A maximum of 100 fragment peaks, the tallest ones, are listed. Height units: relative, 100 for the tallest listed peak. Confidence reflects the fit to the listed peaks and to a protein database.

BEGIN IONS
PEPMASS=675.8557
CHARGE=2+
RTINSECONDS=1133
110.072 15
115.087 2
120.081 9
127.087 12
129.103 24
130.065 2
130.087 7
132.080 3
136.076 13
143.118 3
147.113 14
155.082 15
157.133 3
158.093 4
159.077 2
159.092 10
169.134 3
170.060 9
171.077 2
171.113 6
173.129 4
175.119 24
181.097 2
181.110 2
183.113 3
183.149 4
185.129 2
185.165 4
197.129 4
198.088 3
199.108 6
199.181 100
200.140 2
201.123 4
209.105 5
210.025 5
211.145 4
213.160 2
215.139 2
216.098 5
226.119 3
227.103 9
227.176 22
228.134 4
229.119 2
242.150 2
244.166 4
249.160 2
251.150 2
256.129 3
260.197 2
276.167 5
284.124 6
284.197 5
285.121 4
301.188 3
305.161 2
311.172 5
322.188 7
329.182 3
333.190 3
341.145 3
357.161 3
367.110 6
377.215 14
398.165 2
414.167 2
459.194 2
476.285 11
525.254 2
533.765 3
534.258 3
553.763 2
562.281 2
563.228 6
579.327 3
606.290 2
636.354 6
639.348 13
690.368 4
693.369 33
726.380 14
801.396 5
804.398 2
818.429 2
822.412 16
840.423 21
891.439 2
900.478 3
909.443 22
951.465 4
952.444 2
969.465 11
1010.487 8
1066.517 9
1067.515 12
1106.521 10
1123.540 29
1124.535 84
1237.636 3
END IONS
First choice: LIAGSSEGGSAVFR
Reliability: favoured
Alternative assignments: LIGASSEGGSAVFR [outside chance]
The peaks leave doubt about the order of one residue pair.
Neutral mass: 1349.697 Da
Peak identities (first sequence): y1 175.119; y2 322.188; y5 579.327; y6 636.354; y7 693.369; y8 822.412; y9 909.443; y12 1124.535; b2 227.176; y1-NH3 158.093; y2-NH3 305.161; y8-H2O 804.398; y9-H2O 891.439; y12-H2O 1106.521; y12-H2O(2+) 553.763; a2 199.181; int. AV-CO 143.118; int. IA-CO 157.133; int. SA 159.077; int. AV 171.113; int. IA 185.129; int. AGS-H2O 198.088; int. AGS 216.098; int. IAG 242.150; int. IAGS 329.182; F immonium 120.081

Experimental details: Protein digestion was performed with trypsin. Instrument = Q Exactive.